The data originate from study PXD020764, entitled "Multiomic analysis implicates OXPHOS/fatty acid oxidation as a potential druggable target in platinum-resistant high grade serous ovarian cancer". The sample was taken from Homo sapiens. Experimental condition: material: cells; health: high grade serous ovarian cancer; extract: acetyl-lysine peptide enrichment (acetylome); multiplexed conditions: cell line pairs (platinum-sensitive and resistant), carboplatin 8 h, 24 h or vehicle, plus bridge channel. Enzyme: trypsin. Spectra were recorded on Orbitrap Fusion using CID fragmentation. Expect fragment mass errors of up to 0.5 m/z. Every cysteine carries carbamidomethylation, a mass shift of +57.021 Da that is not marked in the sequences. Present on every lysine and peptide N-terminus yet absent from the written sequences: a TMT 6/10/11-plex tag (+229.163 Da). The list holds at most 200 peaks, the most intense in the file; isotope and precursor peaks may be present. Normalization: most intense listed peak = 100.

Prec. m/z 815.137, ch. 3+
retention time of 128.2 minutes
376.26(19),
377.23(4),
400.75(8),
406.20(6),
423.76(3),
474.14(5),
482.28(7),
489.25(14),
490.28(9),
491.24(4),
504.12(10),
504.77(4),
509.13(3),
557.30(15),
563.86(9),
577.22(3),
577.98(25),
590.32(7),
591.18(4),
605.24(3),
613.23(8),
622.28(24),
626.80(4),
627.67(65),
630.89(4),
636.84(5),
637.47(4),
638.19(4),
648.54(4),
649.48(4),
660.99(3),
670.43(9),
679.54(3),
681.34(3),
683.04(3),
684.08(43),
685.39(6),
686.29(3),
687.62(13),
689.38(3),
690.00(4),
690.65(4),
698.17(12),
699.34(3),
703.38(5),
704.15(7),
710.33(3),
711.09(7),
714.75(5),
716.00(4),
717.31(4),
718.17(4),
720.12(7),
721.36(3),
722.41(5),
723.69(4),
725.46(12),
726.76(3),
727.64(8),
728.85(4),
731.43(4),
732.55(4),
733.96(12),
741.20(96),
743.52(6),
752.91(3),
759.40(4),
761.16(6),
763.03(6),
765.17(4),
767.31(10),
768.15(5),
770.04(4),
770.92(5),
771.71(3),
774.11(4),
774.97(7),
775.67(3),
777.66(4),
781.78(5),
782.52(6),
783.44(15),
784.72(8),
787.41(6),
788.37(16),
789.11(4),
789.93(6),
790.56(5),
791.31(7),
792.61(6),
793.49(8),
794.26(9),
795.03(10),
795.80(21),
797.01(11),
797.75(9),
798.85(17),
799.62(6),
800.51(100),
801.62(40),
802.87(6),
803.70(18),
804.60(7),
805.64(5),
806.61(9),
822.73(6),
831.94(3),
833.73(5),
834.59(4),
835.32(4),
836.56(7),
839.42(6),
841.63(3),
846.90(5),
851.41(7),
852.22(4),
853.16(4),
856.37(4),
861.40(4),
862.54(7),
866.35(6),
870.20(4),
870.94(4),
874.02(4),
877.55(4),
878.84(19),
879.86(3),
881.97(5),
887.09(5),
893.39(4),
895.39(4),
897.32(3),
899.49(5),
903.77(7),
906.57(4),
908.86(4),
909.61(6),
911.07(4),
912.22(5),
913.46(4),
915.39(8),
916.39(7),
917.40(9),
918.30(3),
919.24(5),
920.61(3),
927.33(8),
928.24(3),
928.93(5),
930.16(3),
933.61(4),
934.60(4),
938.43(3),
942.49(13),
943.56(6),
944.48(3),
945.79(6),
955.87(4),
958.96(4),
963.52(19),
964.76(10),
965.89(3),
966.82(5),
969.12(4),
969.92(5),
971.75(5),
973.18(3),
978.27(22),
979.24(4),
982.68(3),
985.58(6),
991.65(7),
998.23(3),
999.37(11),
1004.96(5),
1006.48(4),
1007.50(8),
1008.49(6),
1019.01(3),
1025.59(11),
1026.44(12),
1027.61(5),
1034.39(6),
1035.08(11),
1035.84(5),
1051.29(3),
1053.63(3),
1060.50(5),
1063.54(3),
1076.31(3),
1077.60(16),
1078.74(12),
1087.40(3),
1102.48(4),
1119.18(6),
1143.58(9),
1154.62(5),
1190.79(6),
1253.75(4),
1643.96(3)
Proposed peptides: {"HCGNIPVFVINYPLTLK": "99%"}
Modified residues: only the fixed ones | Molecular formula: C109[13C]8H185N25[15N]2O27S | Explained intensity: 37% | Cleavages seen: 11 of 16 | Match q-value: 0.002 | From protein: Asparaginyl-tRNA synthetase (NARS2, Q96I59) | Taxon: Homo sapiens | Residues the ladder does not order: H1-N4, I5-V7
Assigned peaks:
376.26 → y1
377.23 → y1 13C
400.75 → y5²⁺
489.25 → y2
504.12 → b7²⁺
577.98 → b8²⁺
590.32 → y3
627.67 → b9²⁺
684.08 → b10²⁺
698.17 → b4
699.34 → b4 13C
703.38 → y4
741.20 → b11²⁺
783.44 → y5-NH3 or a5
794.26 → b5-NH3
800.51 → y5
801.62 → y5 13C
927.33 → b14²⁺
963.52 → y6
978.27 → b15²⁺
1007.50 → b7
1008.49 → b7 13C
1025.59 → b16-H2O²⁺
1077.60 → y7
1078.74 → y7 13C
1154.62 → b8